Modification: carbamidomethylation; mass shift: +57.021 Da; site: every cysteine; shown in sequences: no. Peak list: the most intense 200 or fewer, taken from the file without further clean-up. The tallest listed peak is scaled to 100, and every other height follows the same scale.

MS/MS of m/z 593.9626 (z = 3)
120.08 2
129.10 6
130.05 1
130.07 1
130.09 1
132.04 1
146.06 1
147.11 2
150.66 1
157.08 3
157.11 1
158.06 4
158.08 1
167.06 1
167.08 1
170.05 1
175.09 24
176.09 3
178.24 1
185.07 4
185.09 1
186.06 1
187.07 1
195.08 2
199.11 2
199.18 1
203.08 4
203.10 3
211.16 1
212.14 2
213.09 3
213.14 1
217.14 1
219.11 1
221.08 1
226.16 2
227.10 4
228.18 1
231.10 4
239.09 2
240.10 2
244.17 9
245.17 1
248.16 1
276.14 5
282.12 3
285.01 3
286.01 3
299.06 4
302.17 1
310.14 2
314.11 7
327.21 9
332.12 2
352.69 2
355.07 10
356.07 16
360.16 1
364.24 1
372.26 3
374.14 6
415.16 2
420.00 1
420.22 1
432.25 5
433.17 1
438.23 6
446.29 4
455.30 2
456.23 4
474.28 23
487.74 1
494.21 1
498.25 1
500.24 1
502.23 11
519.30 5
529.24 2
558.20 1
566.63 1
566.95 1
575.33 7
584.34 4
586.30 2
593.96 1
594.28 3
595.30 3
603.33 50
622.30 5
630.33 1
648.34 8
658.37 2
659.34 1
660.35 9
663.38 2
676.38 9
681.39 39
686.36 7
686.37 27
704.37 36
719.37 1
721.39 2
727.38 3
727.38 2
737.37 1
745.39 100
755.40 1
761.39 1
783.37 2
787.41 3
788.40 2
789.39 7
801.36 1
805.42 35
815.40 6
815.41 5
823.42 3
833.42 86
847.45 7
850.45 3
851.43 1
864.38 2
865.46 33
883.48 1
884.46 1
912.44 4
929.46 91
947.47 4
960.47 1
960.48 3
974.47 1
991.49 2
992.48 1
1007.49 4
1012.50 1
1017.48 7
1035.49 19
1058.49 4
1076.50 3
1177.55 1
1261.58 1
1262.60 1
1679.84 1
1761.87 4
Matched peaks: 147.11: y1; 244.17: y2; 372.26: y3; 519.30: y4; 648.34: y5; 745.39: y6; 947.47: y7; 1076.50: y8; 1177.55: y9; 327.21: b3; 474.28: b4; 603.33: b5; 302.17: b5^2; 704.37: b6; 352.69: b6^2; 833.42: b7; 1035.49: b8; 1261.58: b10; 129.10: y1-H2O; 130.09: y1-NH3; 226.16: y2-H2O; 455.30: y4-CH4SO; 584.34: y5-CH4SO; 630.33: y5-H2O; 681.39: y6-CH4SO; 727.38: y6-H2O; 929.46: y7-H2O; 1012.50: y8-CH4SO; 1058.49: y8-H2O; 586.30: b5-NH3; 686.36: b6-H2O; 815.41: b7-H2O; 1017.48: b8-H2O; 622.30: b10-H2O^2; 228.18: a2; 446.29: a4; 575.33: a5; 676.38: a6; 805.42: a7; 1007.49: a8; 593.96: parent^3; 199.11: int(PE-CO); 203.10: int(ET-CO); 213.09: int(ET-H2O); 219.11: int(AF); 227.10: int(PE); 231.10: int(ET); 276.14: int(M[Oxidation]K); 314.11: int(EW[Oxidation]-H2O); 332.12: int(EW[Oxidation]); 374.14: int(PEM[Oxidation]); 415.16: int(TEW[Oxidation]-H2O); 433.17: int(TEW[Oxidation]); 502.23: int(PEM[Oxidation]K); 120.08: imm F; 245.17: y2 iso1
Candidates, best first:
- RVAFETEW[Oxidation]PEM[Oxidation]KPK (confidence 0.90)
Formula: C80H122N20O24S
Theoretical neutral mass: 1778.8662 Da
Explained intensity: 71%
Bonds covered: 11 of 13
Protein match: glutathione transferase (LOC113497263, A0A7E5VWQ0)
Protein positions: 33-46
Taxon: Trichoplusia ni
Observed mass: 1778.866 Da

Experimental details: Organisms in this study: Spodoptera frugiperda and Trichoplusia ni. Conditions of this sample: strain: High Five; material: cells; extract: tryptic peptides, high pH reversed-phase prefractionated; method: MaxQuant Andromeda peak list, HCD FTMS. Digested with trypsin. Charge deconvolution was applied to those fragments whose charge was readable.